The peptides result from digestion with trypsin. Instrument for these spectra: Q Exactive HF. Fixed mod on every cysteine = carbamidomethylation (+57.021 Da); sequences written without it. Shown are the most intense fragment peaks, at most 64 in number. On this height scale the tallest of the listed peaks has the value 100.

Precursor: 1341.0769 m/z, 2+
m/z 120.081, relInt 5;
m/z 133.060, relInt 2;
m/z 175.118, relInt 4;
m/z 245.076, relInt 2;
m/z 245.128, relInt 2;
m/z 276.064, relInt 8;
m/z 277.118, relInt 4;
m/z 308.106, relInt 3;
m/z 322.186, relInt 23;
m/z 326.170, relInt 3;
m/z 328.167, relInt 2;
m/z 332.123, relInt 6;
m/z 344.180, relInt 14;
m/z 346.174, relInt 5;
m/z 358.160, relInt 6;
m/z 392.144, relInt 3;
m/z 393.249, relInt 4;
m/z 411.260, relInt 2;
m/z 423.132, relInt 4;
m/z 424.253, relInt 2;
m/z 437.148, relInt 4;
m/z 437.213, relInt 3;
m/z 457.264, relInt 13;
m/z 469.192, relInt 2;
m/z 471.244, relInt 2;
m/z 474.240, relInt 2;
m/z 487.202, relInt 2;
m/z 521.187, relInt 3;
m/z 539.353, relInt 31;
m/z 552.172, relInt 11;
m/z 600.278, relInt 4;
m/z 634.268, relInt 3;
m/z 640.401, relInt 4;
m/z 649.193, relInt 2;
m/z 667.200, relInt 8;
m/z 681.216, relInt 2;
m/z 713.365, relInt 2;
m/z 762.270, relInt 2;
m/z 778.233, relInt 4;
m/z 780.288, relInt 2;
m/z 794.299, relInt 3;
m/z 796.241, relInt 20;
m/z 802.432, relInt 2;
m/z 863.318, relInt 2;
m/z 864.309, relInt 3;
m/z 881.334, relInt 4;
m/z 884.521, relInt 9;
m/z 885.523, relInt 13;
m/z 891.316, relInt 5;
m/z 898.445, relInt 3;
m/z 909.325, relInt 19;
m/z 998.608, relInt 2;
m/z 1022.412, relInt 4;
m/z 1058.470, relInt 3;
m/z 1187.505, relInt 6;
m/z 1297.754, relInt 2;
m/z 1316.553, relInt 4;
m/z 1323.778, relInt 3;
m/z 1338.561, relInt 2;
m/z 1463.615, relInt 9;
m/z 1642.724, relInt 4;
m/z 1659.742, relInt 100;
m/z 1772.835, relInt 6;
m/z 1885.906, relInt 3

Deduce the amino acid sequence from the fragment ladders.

Taking the precursor at m/z 1341.0769 with its charge of 2+, we get a neutral mass of 2680.139 Da.

From a start of water plus a proton (19.018), the y ions read from the C-terminal end:
y1 175.118: +156.100 = R
y2 322.186: +147.068 = F
y3 437.213: +115.027 = D
y4 600.278: +163.065 = Y
y5 713.365: +113.087 = L/I
y7 898.445: +185.080 = possibly A + N, or G + Q
y8 1058.470: +160.025 = C(+57.02)
y9 1187.505: +129.035 = E
y10 1316.553: +129.048 = E
y11 1463.615: +147.062 = F
y13 1659.742: +196.127 = possibly P + V
y14 1772.835: +113.093 = L/I
y15 1885.906: +113.071 = L/I
Delta (MH+ - last y): 795.24 = a gap, not read here

We read the b series from the N-terminus, starting from a proton (1.007):
b2 276.064: +275.057 = possibly C(+57.02) + D
b3 423.132: +147.068 = F
b4 552.172: +129.040 = E
b5 667.200: +115.028 = D
b6 796.241: +129.041 = E
b7 909.325: +113.084 = L/I
b8 1022.412: +113.087 = L/I

Result: {275.057}FEDELL{196.127}FEEC{185.080}LYDFR, incomplete where a mass is shown. Mass does not tell L from I, so L stands for either.

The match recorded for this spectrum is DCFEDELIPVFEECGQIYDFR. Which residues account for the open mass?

DC[Carbamidomethyl] accounts for the 275.057 gap (calc. 275.058).
PV accounts for the 196.127 gap (calc. 196.121).
GQ accounts for the 185.080 gap (calc. 185.080).
Calculated mass 2680.146 Da; observed 2680.139 Da.

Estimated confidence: 0.99
Interpreted peaks:
ion	m/z
Imm-F	120.081
y(1)	175.118
int ED	245.076
b(2)	276.064
int FE	277.118
int CF	308.106
y(2)	322.186
int DEL	358.160
int FED	392.144
b(3)	423.132
int CFE	437.148
y(3)	437.213
int DELI	471.244
int EDEL	487.202
int FEDE	521.187
b(4)	552.172
y(4)	600.278
b(5)-H2O	649.193
b(5)	667.200
y(5)	713.365
b(6)-H2O	778.233
b(6)	796.241
a(7)	881.334
b(7)-H2O	891.316
y(7)	898.445
b(7)	909.325
b(8)	1022.412
y(8)	1058.470
y(9)	1187.505
y(10)	1316.553
y(11)	1463.615
y(13)-NH3	1642.724
y(13)	1659.742
y(14)	1772.835
y(15)	1885.906